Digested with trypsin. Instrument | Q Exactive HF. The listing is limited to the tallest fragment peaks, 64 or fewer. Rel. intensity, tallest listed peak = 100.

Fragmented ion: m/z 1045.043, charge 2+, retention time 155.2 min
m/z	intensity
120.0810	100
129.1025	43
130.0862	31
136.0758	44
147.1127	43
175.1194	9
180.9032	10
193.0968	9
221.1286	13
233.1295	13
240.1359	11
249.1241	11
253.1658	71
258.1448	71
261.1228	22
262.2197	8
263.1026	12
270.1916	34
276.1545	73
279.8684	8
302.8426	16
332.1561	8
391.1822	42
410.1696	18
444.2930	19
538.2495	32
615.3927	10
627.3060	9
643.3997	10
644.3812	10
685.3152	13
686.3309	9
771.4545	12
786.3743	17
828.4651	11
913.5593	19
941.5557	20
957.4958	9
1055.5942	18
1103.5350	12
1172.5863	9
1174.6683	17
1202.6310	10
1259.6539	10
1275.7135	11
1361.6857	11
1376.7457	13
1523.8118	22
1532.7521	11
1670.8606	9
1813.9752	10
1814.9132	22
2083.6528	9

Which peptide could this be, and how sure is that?
- LRPYLGAGLNFTTFFDEK [0.99]

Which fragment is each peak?
120.0810 [Imm-F], 276.1545 [y2], 258.1448 [y2-18], 253.1658 [b2-17], 136.0758 [Imm-Y], 129.1025 [y1-18], 147.1127 [y1], 391.1822 [y3], 270.1916 [b2], 538.2495 [y4], 130.0862 [y1-17], 261.1228 [int. PY], 941.5557 [b9], 913.5593 [a9], 1055.5942 [b10], 410.1696 [int. FFD], 786.3743 [y6], 685.3152 [y5], 233.1295 [int. PY-28], 221.1286 [int. FT-28], 771.4545 [b7], 263.1026 [int. FD], 828.4651 [b8], 249.1241 [int. FT], 615.3927 [a5], 643.3997 [b5], 686.3309 [y12-18^2]

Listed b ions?
b2, b5, b7, b8, b9 and b10.